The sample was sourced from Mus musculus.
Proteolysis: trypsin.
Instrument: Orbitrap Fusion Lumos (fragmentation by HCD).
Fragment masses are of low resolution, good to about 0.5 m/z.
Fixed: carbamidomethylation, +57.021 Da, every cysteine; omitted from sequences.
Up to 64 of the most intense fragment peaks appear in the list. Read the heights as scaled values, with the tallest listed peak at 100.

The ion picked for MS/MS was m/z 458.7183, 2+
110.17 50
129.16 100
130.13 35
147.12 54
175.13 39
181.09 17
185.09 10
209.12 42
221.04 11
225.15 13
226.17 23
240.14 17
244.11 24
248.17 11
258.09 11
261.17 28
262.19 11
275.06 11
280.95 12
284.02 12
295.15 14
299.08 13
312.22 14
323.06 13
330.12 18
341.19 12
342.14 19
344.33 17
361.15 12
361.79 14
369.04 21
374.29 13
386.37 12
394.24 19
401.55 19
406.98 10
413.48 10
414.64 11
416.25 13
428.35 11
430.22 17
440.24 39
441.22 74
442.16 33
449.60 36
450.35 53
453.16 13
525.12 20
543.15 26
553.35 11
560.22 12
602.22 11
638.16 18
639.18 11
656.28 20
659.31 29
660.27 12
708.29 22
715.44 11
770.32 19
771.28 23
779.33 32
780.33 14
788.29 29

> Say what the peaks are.
147.12 -> y1 +K, 261.17 -> y2 +N, 374.29 -> y3 +I, 708.29 -> y6 +CSS, 779.33 -> y7 +A, 209.12 -> b2 +HA, 369.04 -> b3 +C, 543.15 -> b5 +SS, 656.28 -> b6 +I, 770.32 -> b7 +N, 129.16 -> y1-H2O, 244.11 -> y2-NH3, 181.09 -> a2, 341.19 -> a3, 449.60 -> prec-H2O²⁺, 780.33 -> y7 iso1

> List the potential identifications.
HACSSINK
Certainty: 99%

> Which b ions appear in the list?
b2, b3, b5, b6 and b7.

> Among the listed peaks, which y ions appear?
y1, y2, y3, y6 and y7.